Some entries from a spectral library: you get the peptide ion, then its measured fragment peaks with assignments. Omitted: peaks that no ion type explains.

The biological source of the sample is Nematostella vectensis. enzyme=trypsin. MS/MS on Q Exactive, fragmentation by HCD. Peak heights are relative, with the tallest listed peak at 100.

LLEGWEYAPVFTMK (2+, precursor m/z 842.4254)
120.081	66	imm(F)
129.102	17	y1-H2O
130.086	5	y1-NH3
136.076	51	imm(Y)
147.113	7	y1
159.092	53	imm(W)
199.180	100	a2
227.175	51	b2
300.156	5	int LEG
355.141	10	int EGW-H2O
361.187	47	y3-H2O
373.150	9	int EGW
379.201	43	y3
445.241	8	int PVFT
526.269	22	y4
722.391	81	y6
793.426	46	y7
956.487	57	y8
1085.539	37	y9
1271.615	17	y10
1328.634	26	y11
1457.681	9	y12
Match probability: 0.99

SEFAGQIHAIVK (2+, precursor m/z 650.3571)
101.071	8	imm(Q)
102.055	8	imm(E)
110.072	17	imm(H)
120.081	98	imm(F)
129.102	47	y1-H2O
130.086	23	y1-NH3
147.113	43	y1
157.133	5	int AI-CO
185.128	3	int AI
185.165	6	int IV-CO
186.088	3	int GQ
189.087	49	a2
191.118	11	int FA-CO
199.071	3	b2-H2O
209.104	4	int HA
213.160	4	int IV
217.082	100	b2
219.113	11	int FA
228.170	2	y2-H2O
246.181	26	y2
257.124	3	int AGQ
322.186	6	int IHA
359.265	8	y3
364.150	44	b3
404.193	6	int FAGQ
421.253	2	int HAIV
430.302	17	y4
433.266	10	y8++
435.186	6	b4
468.785	16	y9++
542.319	39	y10++
567.362	29	y5
597.832	3	y11-H2O++
680.445	17	y6
808.507	2	y7
848.498	2	y8-NH3
865.527	45	y8
870.405	6	b8
936.562	34	y9
941.440	9	b9
1054.526	11	b10
1083.630	22	y10
1153.589	8	b11
Match probability: 0.99

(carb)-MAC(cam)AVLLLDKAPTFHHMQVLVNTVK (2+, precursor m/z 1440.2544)
246.092	3	b2
303.113	3	int AC(cam)A
406.122	11	b3
461.271	25	y4
477.158	50	b4
548.230	3	a5
560.339	15	y5
576.226	100	b5
673.421	19	y6
689.310	62	b6
772.492	4	y7
802.393	39	b7
825.938	8	y14++
856.441	2	b15++
883.529	2	y8-NH3
900.550	9	y8
915.476	11	b8
925.509	37	y16++
983.014	3	y17++
1031.587	10	y9
1039.570	3	y18++
1096.106	9	y19++
1104.041	9	b19++
1152.642	13	y20++
1160.587	9	b20++
1168.656	22	y10
1202.166	3	y21++
1210.127	8	b21++
1210.628	15	b21++ 13C
1211.616	11	b11-H2O
1229.633	35	b11
1267.130	3	b22++
1305.717	13	y11
1308.652	7	b23-H2O++
1309.174	9	b23-NH3++
1317.679	10	b23++
1353.236	13	y24++
1358.194	10	b24-H2O++
1367.199	15	b24++
1431.256	20	parent-H2O++
1431.745	91	parent-NH3++
1633.851	7	y14-NH3
1650.878	68	y14
1703.905	4	y15-H2O
1711.864	7	b15
1721.911	40	y15
1848.903	6	b16
1849.983	25	y16
1965.050	19	y17
1979.961	3	b17
2078.146	18	y18
2191.198	10	y19
2207.109	7	b19
2304.282	10	y20
Match probability: 0.90

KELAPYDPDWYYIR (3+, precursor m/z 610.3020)
136.076	74	imm(Y)
159.092	68	imm(W)
175.119	42	y1
185.092	28	int DP-CO
213.087	54	int DP
215.139	11	int EL-CO
233.128	24	int PY-CO
240.134	18	b2-H2O
243.134	9	int EL
251.102	6	int YD-CO
258.145	31	b2
261.124	10	int PY
271.176	6	y2-NH3
277.156	4	int YI
279.096	12	int YD
288.203	18	y2
327.134	4	int YY
328.113	14	int DPD
353.216	5	b3-H2O
371.229	14	b3
376.150	73	int PYD
392.193	13	y5-NH3++
399.167	11	int PDW
414.273	5	a4
424.257	5	b4-H2O
425.240	5	b4-NH3
442.266	80	b4
447.188	12	int APYD
451.267	70	y3
497.746	5	y7-H2O++
506.747	45	y7++
539.321	20	b5
588.228	13	int PYDPD
614.329	99	y4
702.382	17	b6
800.408	100	y5
817.407	61	b7
915.435	47	y6
994.480	4	y7-H2O
995.477	4	y7-H2O 13C
1012.485	63	y7
1029.486	18	b9
1127.516	5	y8
Match probability: 0.99